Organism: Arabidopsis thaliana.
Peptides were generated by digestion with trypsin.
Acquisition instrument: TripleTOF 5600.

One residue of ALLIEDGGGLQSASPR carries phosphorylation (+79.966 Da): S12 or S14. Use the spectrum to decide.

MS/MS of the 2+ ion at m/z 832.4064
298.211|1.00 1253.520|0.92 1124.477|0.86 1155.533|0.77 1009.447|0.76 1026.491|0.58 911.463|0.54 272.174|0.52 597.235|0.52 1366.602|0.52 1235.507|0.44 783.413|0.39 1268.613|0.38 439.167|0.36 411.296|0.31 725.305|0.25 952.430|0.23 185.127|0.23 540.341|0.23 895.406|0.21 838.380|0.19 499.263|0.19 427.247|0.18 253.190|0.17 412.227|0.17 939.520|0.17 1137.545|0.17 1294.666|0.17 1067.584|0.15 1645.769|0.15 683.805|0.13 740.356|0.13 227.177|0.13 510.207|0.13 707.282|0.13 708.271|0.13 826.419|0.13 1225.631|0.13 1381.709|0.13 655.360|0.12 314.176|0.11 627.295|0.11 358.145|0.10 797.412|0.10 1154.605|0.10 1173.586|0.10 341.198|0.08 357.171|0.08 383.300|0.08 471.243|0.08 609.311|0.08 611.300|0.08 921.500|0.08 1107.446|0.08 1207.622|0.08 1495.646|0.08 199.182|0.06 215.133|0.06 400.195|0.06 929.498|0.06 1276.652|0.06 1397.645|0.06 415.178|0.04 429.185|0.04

It is on S14, making the peptide ALLIEDGGGLQSAS[+79.9663]PR. Putting the modification on S14 matches y3 at 439.167, y4 at 510.207 and b13 at 1225.631; putting it on S12 does not.

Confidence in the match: 0.99
Assigned peaks:
272.174,y2
439.167,y3
510.207,y4
597.235,y5
725.305,y6
838.380,y7
895.406,y8
952.430,y9
1009.447,y10
1124.477,y11
1253.520,y12
1366.602,y13
683.805,y13++
740.356,y14++
185.127,b2
298.211,b3
411.296,b4
540.341,b5
655.360,b6
826.419,b9
939.520,b10
1067.584,b11
1154.605,b12
1225.631,b13
341.198,y3-H3PO4
412.227,y4-H3PO4
499.263,y5-H3PO4
707.282,y6-H2O
708.271,y6-NH3
797.412,y8-H3PO4
911.463,y10-H3PO4
1026.491,y11-H3PO4
1107.446,y11-NH3
1155.533,y12-H3PO4
1235.507,y12-H2O
1268.613,y13-H3PO4
1381.709,y14-H3PO4
921.500,b10-H2O
1207.622,b13-H2O
1294.666,b14-H3PO4
383.300,a4
783.413,p-H3PO4++
199.182,internal-LL-CO
227.177,internal-LL
471.243,internal-LIED